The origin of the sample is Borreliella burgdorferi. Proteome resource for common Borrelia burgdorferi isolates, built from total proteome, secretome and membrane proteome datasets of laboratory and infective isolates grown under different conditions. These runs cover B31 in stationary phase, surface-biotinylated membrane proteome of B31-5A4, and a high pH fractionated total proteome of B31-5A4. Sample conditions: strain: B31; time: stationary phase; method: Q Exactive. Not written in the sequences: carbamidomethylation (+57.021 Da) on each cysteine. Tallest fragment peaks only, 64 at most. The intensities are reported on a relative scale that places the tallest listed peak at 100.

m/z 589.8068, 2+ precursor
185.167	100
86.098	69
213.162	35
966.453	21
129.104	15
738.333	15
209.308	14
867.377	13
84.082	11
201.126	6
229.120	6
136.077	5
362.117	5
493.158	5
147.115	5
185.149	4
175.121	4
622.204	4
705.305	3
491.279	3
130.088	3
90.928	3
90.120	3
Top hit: VIVESCNMVK, almost certain
Formula: C49H87N13O16S2 | Mass error: +13.2 ppm | Bonds covered: 5 of 9 | Precursor neutral mass: 1177.599 Da | Order not shown by the fragments: V1-I2, S5-C6, N7-V9
Ions assigned:
* 84.082 = imm. K-17
* 86.098 = imm. L/I
* 129.104 = y1-18
* 130.088 = y1-17
* 147.115 = y1
* 185.167 = a2
* 201.126 = internal-VE-28
* 213.162 = b2
* 229.120 = internal-VE
* 362.117 = internal-SCN
* 491.279 = y4
* 493.158 = internal-SCNM
* 738.333 = y6
* 867.377 = y7
* 966.453 = y8